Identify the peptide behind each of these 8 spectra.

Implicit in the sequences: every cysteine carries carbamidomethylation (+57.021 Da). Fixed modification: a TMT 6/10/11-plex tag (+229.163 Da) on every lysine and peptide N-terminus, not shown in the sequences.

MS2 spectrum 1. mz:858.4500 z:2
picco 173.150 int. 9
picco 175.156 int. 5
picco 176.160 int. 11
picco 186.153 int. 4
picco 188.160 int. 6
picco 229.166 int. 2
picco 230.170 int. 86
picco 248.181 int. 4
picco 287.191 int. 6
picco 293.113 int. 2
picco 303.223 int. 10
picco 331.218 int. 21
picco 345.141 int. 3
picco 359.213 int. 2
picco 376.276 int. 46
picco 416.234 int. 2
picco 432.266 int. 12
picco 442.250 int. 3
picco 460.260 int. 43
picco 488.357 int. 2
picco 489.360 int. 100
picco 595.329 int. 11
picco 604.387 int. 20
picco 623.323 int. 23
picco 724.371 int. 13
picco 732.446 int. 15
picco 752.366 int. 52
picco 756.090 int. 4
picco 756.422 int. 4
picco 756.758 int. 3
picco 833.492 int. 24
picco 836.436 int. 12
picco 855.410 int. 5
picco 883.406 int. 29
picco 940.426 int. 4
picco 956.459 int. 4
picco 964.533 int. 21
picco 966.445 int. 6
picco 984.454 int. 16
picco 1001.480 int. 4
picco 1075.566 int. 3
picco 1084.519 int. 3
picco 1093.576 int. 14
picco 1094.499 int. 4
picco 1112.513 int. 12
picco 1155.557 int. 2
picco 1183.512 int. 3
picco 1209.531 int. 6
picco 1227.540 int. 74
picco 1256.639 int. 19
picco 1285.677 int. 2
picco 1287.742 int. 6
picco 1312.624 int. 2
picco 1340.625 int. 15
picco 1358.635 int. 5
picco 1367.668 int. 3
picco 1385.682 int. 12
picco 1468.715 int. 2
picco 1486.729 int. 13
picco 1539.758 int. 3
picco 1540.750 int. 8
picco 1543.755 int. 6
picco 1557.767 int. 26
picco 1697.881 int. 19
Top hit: TEYEMTQDLK [very high]
Mods: only the fixed ones | Protein match: CTP synthase (pyrG, P65923)
Assignments:
picco 173.150 int. 9 = ?
picco 175.156 int. 5 = ?
picco 176.160 int. 11 = ?
picco 186.153 int. 4 = ?
picco 188.160 int. 6 = ?
picco 229.166 int. 2 = ?
picco 230.170 int. 86 = tag ion
picco 248.181 int. 4 = ?
picco 287.191 int. 6 = ?
picco 293.113 int. 2 = internal EY
picco 303.223 int. 10 = a1
picco 331.218 int. 21 = b1
picco 345.141 int. 3 = internal TQD
picco 359.213 int. 2 = ?
picco 376.276 int. 46 = y1
picco 416.234 int. 2 = ?
picco 432.266 int. 12 = a2
picco 442.250 int. 3 = b2-H2O
picco 460.260 int. 43 = b2
picco 488.357 int. 2 = ?
picco 489.360 int. 100 = y2
picco 595.329 int. 11 = a3
picco 604.387 int. 20 = y3
picco 623.323 int. 23 = b3
picco 724.371 int. 13 = a4
picco 732.446 int. 15 = y4
picco 752.366 int. 52 = b4
picco 756.090 int. 4 = ?
picco 756.422 int. 4 = ?
picco 756.758 int. 3 = ?
picco 833.492 int. 24 = y5
picco 836.436 int. 12 = ?
picco 855.410 int. 5 = a5
picco 883.406 int. 29 = b5
picco 940.426 int. 4 = ?
picco 956.459 int. 4 = a6
picco 964.533 int. 21 = y6
picco 966.445 int. 6 = b6-H2O
picco 984.454 int. 16 = b6
picco 1001.480 int. 4 = ?
picco 1075.566 int. 3 = y7-H2O
picco 1084.519 int. 3 = a7
picco 1093.576 int. 14 = y7
picco 1094.499 int. 4 = b7-H2O
picco 1112.513 int. 12 = b7
picco 1155.557 int. 2 = ?
picco 1183.512 int. 3 = ?
picco 1209.531 int. 6 = b8-H2O
picco 1227.540 int. 74 = b8
picco 1256.639 int. 19 = y8
picco 1285.677 int. 2 = ?
picco 1287.742 int. 6 = ?
picco 1312.624 int. 2 = a9
picco 1340.625 int. 15 = b9
picco 1358.635 int. 5 = ?
picco 1367.668 int. 3 = y9-H2O
picco 1385.682 int. 12 = y9
picco 1468.715 int. 2 = ?
picco 1486.729 int. 13 = ?
picco 1539.758 int. 3 = ?
picco 1540.750 int. 8 = ?
picco 1543.755 int. 6 = ?
picco 1557.767 int. 26 = ?
picco 1697.881 int. 19 = ?

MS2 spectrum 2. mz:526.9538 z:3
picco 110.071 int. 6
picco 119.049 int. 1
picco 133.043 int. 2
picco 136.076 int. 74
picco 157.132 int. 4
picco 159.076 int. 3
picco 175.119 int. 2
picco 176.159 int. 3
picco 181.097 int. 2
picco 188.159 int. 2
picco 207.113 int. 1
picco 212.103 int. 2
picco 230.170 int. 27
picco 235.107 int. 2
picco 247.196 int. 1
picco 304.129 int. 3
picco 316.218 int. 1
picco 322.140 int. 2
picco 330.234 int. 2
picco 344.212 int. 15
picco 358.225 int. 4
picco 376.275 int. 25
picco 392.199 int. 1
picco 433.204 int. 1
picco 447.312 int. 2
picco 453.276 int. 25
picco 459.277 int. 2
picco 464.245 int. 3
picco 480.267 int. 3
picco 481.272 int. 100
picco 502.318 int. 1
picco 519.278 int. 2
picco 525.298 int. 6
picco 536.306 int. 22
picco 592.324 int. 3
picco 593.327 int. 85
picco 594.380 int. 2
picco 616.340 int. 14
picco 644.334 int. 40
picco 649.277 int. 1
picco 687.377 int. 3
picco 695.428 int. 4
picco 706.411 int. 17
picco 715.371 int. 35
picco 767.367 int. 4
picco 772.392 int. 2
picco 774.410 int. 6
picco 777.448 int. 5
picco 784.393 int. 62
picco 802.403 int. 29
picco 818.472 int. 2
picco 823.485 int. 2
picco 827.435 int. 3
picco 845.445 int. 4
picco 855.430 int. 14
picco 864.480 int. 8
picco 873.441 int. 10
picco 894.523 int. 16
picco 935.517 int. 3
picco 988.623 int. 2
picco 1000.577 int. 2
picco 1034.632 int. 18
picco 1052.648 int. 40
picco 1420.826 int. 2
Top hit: NHYASAIGCK [very high]
Mods: only the fixed ones
Assignments:
picco 110.071 int. 6 = immonium H
picco 119.049 int. 1 = ?
picco 133.043 int. 2 = immonium C(cam)
picco 136.076 int. 74 = immonium Y
picco 157.132 int. 4 = ?
picco 159.076 int. 3 = internal AS
picco 175.119 int. 2 = ?
picco 176.159 int. 3 = ?
picco 181.097 int. 2 = ?
picco 188.159 int. 2 = ?
picco 207.113 int. 1 = internal YA-CO
picco 212.103 int. 2 = ?
picco 230.170 int. 27 = tag ion
picco 235.107 int. 2 = internal YA
picco 247.196 int. 1 = ?
picco 304.129 int. 3 = internal YAS-H2O
picco 316.218 int. 1 = a1
picco 322.140 int. 2 = internal YAS
picco 330.234 int. 2 = ?
picco 344.212 int. 15 = b1
picco 358.225 int. 4 = ?
picco 376.275 int. 25 = y1
picco 392.199 int. 1 = ?
picco 433.204 int. 1 = ?
picco 447.312 int. 2 = ?
picco 453.276 int. 25 = a2
picco 459.277 int. 2 = ?
picco 464.245 int. 3 = b2-NH3
picco 480.267 int. 3 = ?
picco 481.272 int. 100 = b2
picco 502.318 int. 1 = ?
picco 519.278 int. 2 = y2-NH3
picco 525.298 int. 6 = ?
picco 536.306 int. 22 = y2
picco 592.324 int. 3 = ?
picco 593.327 int. 85 = y3
picco 594.380 int. 2 = ?
picco 616.340 int. 14 = a3
picco 644.334 int. 40 = b3
picco 649.277 int. 1 = ?
picco 687.377 int. 3 = a4
picco 695.428 int. 4 = ?
picco 706.411 int. 17 = y4
picco 715.371 int. 35 = b4
picco 767.367 int. 4 = ?
picco 772.392 int. 2 = ?
picco 774.410 int. 6 = a5
picco 777.448 int. 5 = y5
picco 784.393 int. 62 = b5-H2O
picco 802.403 int. 29 = b5
picco 818.472 int. 2 = ?
picco 823.485 int. 2 = ?
picco 827.435 int. 3 = ?
picco 845.445 int. 4 = a6
picco 855.430 int. 14 = b6-H2O
picco 864.480 int. 8 = y6
picco 873.441 int. 10 = b6
picco 894.523 int. 16 = ?
picco 935.517 int. 3 = y7
picco 988.623 int. 2 = ?
picco 1000.577 int. 2 = ?
picco 1034.632 int. 18 = ?
picco 1052.648 int. 40 = ?
picco 1420.826 int. 2 = ?

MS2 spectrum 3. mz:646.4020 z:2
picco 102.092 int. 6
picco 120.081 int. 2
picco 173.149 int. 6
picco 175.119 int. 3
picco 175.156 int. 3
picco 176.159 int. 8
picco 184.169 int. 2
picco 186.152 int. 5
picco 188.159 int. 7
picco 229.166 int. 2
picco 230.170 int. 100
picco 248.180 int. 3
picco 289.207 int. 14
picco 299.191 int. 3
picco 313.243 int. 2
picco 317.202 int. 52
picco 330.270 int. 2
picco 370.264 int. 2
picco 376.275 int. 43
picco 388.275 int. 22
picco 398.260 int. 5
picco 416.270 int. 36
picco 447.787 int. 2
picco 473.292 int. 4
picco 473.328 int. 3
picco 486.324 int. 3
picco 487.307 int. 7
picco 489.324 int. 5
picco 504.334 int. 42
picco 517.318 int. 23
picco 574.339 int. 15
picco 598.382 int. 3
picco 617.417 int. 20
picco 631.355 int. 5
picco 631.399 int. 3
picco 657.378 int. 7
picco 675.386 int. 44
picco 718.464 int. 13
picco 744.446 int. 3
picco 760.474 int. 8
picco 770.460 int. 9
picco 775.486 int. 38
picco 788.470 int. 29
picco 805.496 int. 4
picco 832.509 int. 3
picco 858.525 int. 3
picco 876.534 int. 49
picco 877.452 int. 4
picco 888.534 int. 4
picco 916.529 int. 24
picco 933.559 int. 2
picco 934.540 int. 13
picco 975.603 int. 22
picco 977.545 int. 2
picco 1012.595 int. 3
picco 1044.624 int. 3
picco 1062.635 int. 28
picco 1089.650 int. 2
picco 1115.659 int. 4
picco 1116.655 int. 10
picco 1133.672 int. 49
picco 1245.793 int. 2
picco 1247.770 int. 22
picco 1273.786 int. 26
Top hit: SVTGTIQK [very high]
Mods: only the fixed ones
Assignments:
picco 102.092 int. 6 = ?
picco 120.081 int. 2 = ?
picco 173.149 int. 6 = ?
picco 175.119 int. 3 = ?
picco 175.156 int. 3 = ?
picco 176.159 int. 8 = ?
picco 184.169 int. 2 = ?
picco 186.152 int. 5 = ?
picco 188.159 int. 7 = ?
picco 229.166 int. 2 = ?
picco 230.170 int. 100 = tag ion
picco 248.180 int. 3 = ?
picco 289.207 int. 14 = a1
picco 299.191 int. 3 = ?
picco 313.243 int. 2 = ?
picco 317.202 int. 52 = b1
picco 330.270 int. 2 = ?
picco 370.264 int. 2 = ?
picco 376.275 int. 43 = y1
picco 388.275 int. 22 = a2
picco 398.260 int. 5 = b2-H2O
picco 416.270 int. 36 = b2
picco 447.787 int. 2 = ?
picco 473.292 int. 4 = ?
picco 473.328 int. 3 = ?
picco 486.324 int. 3 = y2-H2O
picco 487.307 int. 7 = y2-NH3
picco 489.324 int. 5 = a3
picco 504.334 int. 42 = y2
picco 517.318 int. 23 = b3
picco 574.339 int. 15 = b4
picco 598.382 int. 3 = ?
picco 617.417 int. 20 = y3
picco 631.355 int. 5 = ?
picco 631.399 int. 3 = ?
picco 657.378 int. 7 = b5-H2O
picco 675.386 int. 44 = b5
picco 718.464 int. 13 = y4
picco 744.446 int. 3 = ?
picco 760.474 int. 8 = a6
picco 770.460 int. 9 = b6-H2O
picco 775.486 int. 38 = y5
picco 788.470 int. 29 = b6
picco 805.496 int. 4 = ?
picco 832.509 int. 3 = ?
picco 858.525 int. 3 = y6-H2O
picco 876.534 int. 49 = y6
picco 877.452 int. 4 = ?
picco 888.534 int. 4 = a7
picco 916.529 int. 24 = b7
picco 933.559 int. 2 = ?
picco 934.540 int. 13 = ?
picco 975.603 int. 22 = y7
picco 977.545 int. 2 = ?
picco 1012.595 int. 3 = ?
picco 1044.624 int. 3 = ?
picco 1062.635 int. 28 = ?
picco 1089.650 int. 2 = ?
picco 1115.659 int. 4 = ?
picco 1116.655 int. 10 = ?
picco 1133.672 int. 49 = ?
picco 1245.793 int. 2 = ?
picco 1247.770 int. 22 = ?
picco 1273.786 int. 26 = ?

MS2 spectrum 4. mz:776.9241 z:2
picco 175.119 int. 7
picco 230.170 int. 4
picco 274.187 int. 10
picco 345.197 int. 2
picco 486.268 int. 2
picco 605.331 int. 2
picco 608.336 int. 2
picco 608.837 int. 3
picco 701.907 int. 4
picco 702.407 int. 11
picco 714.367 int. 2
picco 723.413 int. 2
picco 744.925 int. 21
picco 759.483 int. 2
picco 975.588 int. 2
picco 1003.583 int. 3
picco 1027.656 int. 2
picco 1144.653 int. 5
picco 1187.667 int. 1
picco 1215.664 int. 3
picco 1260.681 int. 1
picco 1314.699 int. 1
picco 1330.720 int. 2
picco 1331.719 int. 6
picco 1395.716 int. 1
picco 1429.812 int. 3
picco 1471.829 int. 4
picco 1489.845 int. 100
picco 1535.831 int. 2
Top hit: DKTAEM[Oxidation]EVR [high]
Mods: oxidation on M6
Assignments:
picco 175.119 int. 7 = y1
picco 230.170 int. 4 = tag ion
picco 274.187 int. 10 = y2
picco 345.197 int. 2 = b1
picco 486.268 int. 2 = y4-CH4SO
picco 605.331 int. 2 = ?
picco 608.336 int. 2 = ?
picco 608.837 int. 3 = ?
picco 701.907 int. 4 = ?
picco 702.407 int. 11 = ?
picco 714.367 int. 2 = ?
picco 723.413 int. 2 = ?
picco 744.925 int. 21 = precursor-CH4SO++
picco 759.483 int. 2 = ?
picco 975.588 int. 2 = a5
picco 1003.583 int. 3 = b5
picco 1027.656 int. 2 = ?
picco 1144.653 int. 5 = y8-CH4SO
picco 1187.667 int. 1 = ?
picco 1215.664 int. 3 = b7-CH4SO
picco 1260.681 int. 1 = ?
picco 1314.699 int. 1 = ?
picco 1330.720 int. 2 = ?
picco 1331.719 int. 6 = ?
picco 1395.716 int. 1 = ?
picco 1429.812 int. 3 = ?
picco 1471.829 int. 4 = ?
picco 1489.845 int. 100 = ?
picco 1535.831 int. 2 = ?

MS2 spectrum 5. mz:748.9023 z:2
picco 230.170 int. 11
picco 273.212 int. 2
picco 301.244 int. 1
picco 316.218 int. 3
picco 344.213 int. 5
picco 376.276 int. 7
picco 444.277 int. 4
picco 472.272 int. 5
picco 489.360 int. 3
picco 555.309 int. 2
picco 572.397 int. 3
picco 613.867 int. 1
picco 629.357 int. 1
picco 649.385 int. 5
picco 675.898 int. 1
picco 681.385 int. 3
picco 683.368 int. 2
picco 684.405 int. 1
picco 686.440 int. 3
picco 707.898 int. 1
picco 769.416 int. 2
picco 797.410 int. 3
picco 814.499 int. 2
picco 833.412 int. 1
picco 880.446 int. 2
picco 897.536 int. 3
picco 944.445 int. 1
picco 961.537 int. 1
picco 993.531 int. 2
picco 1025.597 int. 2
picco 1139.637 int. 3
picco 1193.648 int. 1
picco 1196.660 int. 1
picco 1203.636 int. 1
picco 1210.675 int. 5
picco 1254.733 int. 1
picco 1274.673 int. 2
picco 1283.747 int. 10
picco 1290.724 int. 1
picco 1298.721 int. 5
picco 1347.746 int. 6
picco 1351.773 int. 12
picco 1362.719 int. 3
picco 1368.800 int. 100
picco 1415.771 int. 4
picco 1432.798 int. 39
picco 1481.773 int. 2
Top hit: NQM[Oxidation]QNM[Oxidation]LK [high]
Mods: oxidation on M3 and oxidation on M6
Assignments:
picco 230.170 int. 11 = tag ion
picco 273.212 int. 2 = ?
picco 301.244 int. 1 = ?
picco 316.218 int. 3 = a1
picco 344.213 int. 5 = b1
picco 376.276 int. 7 = y1
picco 444.277 int. 4 = a2
picco 472.272 int. 5 = b2
picco 489.360 int. 3 = y2
picco 555.309 int. 2 = b3-CH4SO
picco 572.397 int. 3 = y3-CH4SO
picco 613.867 int. 1 = ?
picco 629.357 int. 1 = ?
picco 649.385 int. 5 = ?
picco 675.898 int. 1 = ?
picco 681.385 int. 3 = ?
picco 683.368 int. 2 = b4-CH4SO
picco 684.405 int. 1 = ?
picco 686.440 int. 3 = y4-CH4SO
picco 707.898 int. 1 = ?
picco 769.416 int. 2 = ?
picco 797.410 int. 3 = b5-CH4SO
picco 814.499 int. 2 = y5-CH4SO
picco 833.412 int. 1 = ?
picco 880.446 int. 2 = ?
picco 897.536 int. 3 = ?
picco 944.445 int. 1 = b6-CH4SO
picco 961.537 int. 1 = y6-CH4SO
picco 993.531 int. 2 = ?
picco 1025.597 int. 2 = ?
picco 1139.637 int. 3 = ?
picco 1193.648 int. 1 = ?
picco 1196.660 int. 1 = ?
picco 1203.636 int. 1 = ?
picco 1210.675 int. 5 = ?
picco 1254.733 int. 1 = ?
picco 1274.673 int. 2 = ?
picco 1283.747 int. 10 = ?
picco 1290.724 int. 1 = ?
picco 1298.721 int. 5 = ?
picco 1347.746 int. 6 = ?
picco 1351.773 int. 12 = ?
picco 1362.719 int. 3 = ?
picco 1368.800 int. 100 = ?
picco 1415.771 int. 4 = ?
picco 1432.798 int. 39 = ?
picco 1481.773 int. 2 = ?

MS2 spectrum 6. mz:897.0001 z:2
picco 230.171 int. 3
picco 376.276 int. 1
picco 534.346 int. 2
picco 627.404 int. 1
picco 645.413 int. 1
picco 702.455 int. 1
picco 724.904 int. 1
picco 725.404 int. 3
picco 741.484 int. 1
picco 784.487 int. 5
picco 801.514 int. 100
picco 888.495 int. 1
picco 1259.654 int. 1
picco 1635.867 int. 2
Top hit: DKPSEEDSAK [high]
Mods: only the fixed ones
Assignments:
picco 230.171 int. 3 = tag ion
picco 376.276 int. 1 = y1
picco 534.346 int. 2 = y3
picco 627.404 int. 1 = ?
picco 645.413 int. 1 = ?
picco 702.455 int. 1 = b2
picco 724.904 int. 1 = y9++
picco 725.404 int. 3 = ?
picco 741.484 int. 1 = ?
picco 784.487 int. 5 = ?
picco 801.514 int. 100 = ?
picco 888.495 int. 1 = ?
picco 1259.654 int. 1 = b7
picco 1635.867 int. 2 = ?

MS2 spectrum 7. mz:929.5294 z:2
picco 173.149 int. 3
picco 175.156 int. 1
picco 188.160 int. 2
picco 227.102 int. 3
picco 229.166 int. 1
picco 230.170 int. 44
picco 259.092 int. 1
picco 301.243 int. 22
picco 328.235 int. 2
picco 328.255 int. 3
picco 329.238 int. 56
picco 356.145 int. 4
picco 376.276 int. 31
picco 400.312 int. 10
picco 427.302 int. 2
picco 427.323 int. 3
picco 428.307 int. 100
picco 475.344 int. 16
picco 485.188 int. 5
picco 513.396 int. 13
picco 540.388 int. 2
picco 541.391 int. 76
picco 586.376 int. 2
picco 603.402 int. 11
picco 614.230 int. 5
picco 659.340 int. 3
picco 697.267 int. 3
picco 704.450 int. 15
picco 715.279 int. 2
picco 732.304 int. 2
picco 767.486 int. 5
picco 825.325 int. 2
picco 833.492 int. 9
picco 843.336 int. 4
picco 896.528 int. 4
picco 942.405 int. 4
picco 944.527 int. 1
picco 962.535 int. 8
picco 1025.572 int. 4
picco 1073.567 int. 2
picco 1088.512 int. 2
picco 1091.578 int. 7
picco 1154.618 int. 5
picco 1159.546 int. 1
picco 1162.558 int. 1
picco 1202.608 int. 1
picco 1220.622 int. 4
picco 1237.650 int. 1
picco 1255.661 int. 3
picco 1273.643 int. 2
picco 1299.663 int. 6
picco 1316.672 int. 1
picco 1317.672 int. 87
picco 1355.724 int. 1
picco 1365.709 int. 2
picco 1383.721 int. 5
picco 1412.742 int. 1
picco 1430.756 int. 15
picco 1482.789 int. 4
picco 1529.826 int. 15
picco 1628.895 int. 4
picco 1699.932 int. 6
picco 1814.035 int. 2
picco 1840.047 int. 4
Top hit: VVIPEEEETQVK [very high]
Mods: only the fixed ones | Protein match: Transcription termination/antitermination protein NusG (nusG, P0A095)
Assignments:
picco 173.149 int. 3 = ?
picco 175.156 int. 1 = ?
picco 188.160 int. 2 = ?
picco 227.102 int. 3 = internal PE
picco 229.166 int. 1 = ?
picco 230.170 int. 44 = tag ion
picco 259.092 int. 1 = internal EE
picco 301.243 int. 22 = a1
picco 328.235 int. 2 = ?
picco 328.255 int. 3 = ?
picco 329.238 int. 56 = b1
picco 356.145 int. 4 = internal PEE
picco 376.276 int. 31 = y1
picco 400.312 int. 10 = a2
picco 427.302 int. 2 = ?
picco 427.323 int. 3 = ?
picco 428.307 int. 100 = b2
picco 475.344 int. 16 = y2
picco 485.188 int. 5 = internal PEEE
picco 513.396 int. 13 = a3
picco 540.388 int. 2 = ?
picco 541.391 int. 76 = b3
picco 586.376 int. 2 = y3-NH3
picco 603.402 int. 11 = y3
picco 614.230 int. 5 = internal PEEEE
picco 659.340 int. 3 = y9++
picco 697.267 int. 3 = ?
picco 704.450 int. 15 = y4
picco 715.279 int. 2 = internal PEEEET
picco 732.304 int. 2 = ?
picco 767.486 int. 5 = b5
picco 825.325 int. 2 = ?
picco 833.492 int. 9 = y5
picco 843.336 int. 4 = ?
picco 896.528 int. 4 = b6
picco 942.405 int. 4 = ?
picco 944.527 int. 1 = y6-H2O
picco 962.535 int. 8 = y6
picco 1025.572 int. 4 = b7
picco 1073.567 int. 2 = y7-H2O
picco 1088.512 int. 2 = ?
picco 1091.578 int. 7 = y7
picco 1154.618 int. 5 = b8
picco 1159.546 int. 1 = ?
picco 1162.558 int. 1 = ?
picco 1202.608 int. 1 = y8-H2O
picco 1220.622 int. 4 = y8
picco 1237.650 int. 1 = b9-H2O
picco 1255.661 int. 3 = b9
picco 1273.643 int. 2 = ?
picco 1299.663 int. 6 = y9-H2O
picco 1316.672 int. 1 = ?
picco 1317.672 int. 87 = y9
picco 1355.724 int. 1 = a10
picco 1365.709 int. 2 = b10-H2O
picco 1383.721 int. 5 = b10
picco 1412.742 int. 1 = y10-H2O
picco 1430.756 int. 15 = y10
picco 1482.789 int. 4 = b11
picco 1529.826 int. 15 = y11
picco 1628.895 int. 4 = ?
picco 1699.932 int. 6 = ?
picco 1814.035 int. 2 = ?
picco 1840.047 int. 4 = ?

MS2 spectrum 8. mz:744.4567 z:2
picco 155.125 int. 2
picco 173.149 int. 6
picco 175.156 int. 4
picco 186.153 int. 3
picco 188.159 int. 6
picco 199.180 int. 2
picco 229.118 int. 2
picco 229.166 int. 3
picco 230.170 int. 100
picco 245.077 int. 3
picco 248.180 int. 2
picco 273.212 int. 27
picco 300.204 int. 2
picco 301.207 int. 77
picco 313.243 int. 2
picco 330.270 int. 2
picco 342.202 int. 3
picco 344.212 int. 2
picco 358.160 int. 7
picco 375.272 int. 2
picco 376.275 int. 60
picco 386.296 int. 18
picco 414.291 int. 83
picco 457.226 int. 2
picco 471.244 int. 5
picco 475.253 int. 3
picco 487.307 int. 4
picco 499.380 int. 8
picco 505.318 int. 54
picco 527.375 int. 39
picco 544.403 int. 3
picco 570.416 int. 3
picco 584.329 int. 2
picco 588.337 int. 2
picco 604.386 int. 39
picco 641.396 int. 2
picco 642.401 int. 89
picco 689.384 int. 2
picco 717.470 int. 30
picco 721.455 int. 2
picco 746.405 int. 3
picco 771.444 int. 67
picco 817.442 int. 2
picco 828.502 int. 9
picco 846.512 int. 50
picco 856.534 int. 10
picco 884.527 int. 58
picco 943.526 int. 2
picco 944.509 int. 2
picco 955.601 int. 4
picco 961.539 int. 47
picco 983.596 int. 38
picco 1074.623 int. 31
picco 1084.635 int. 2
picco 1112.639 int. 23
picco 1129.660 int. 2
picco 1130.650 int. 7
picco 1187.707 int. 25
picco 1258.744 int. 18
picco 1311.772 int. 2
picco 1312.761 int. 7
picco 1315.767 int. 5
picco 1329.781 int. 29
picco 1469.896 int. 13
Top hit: ALIDELVEK [very high]
Mods: only the fixed ones
Assignments:
picco 155.125 int. 2 = ?
picco 173.149 int. 6 = ?
picco 175.156 int. 4 = ?
picco 186.153 int. 3 = ?
picco 188.159 int. 6 = ?
picco 199.180 int. 2 = ?
picco 229.118 int. 2 = internal ID
picco 229.166 int. 3 = ?
picco 230.170 int. 100 = tag ion
picco 245.077 int. 3 = internal DE
picco 248.180 int. 2 = ?
picco 273.212 int. 27 = a1
picco 300.204 int. 2 = ?
picco 301.207 int. 77 = b1
picco 313.243 int. 2 = ?
picco 330.270 int. 2 = ?
picco 342.202 int. 3 = internal LID
picco 344.212 int. 2 = ?
picco 358.160 int. 7 = internal IDE
picco 375.272 int. 2 = ?
picco 376.275 int. 60 = y1
picco 386.296 int. 18 = a2
picco 414.291 int. 83 = b2
picco 457.226 int. 2 = internal DELV
picco 471.244 int. 5 = internal LIDE
picco 475.253 int. 3 = ?
picco 487.307 int. 4 = y2-H2O
picco 499.380 int. 8 = a3
picco 505.318 int. 54 = y2
picco 527.375 int. 39 = b3
picco 544.403 int. 3 = ?
picco 570.416 int. 3 = ?
picco 584.329 int. 2 = ?
picco 588.337 int. 2 = ?
picco 604.386 int. 39 = y3
picco 641.396 int. 2 = ?
picco 642.401 int. 89 = b4
picco 689.384 int. 2 = ?
picco 717.470 int. 30 = y4
picco 721.455 int. 2 = ?
picco 746.405 int. 3 = ?
picco 771.444 int. 67 = b5
picco 817.442 int. 2 = ?
picco 828.502 int. 9 = y5-H2O
picco 846.512 int. 50 = y5
picco 856.534 int. 10 = a6
picco 884.527 int. 58 = b6
picco 943.526 int. 2 = y6-H2O
picco 944.509 int. 2 = y6-NH3
picco 955.601 int. 4 = a7
picco 961.539 int. 47 = y6
picco 983.596 int. 38 = b7
picco 1074.623 int. 31 = y7
picco 1084.635 int. 2 = ?
picco 1112.639 int. 23 = b8
picco 1129.660 int. 2 = ?
picco 1130.650 int. 7 = ?
picco 1187.707 int. 25 = y8
picco 1258.744 int. 18 = ?
picco 1311.772 int. 2 = ?
picco 1312.761 int. 7 = ?
picco 1315.767 int. 5 = ?
picco 1329.781 int. 29 = ?
picco 1469.896 int. 13 = ?

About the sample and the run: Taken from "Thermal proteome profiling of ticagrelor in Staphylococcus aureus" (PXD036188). This sample is of Staphylococcus aureus origin. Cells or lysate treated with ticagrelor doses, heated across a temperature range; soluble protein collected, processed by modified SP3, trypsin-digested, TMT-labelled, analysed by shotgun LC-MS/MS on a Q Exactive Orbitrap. The proteins underwent trypsin digestion. The instrument was Q Exactive.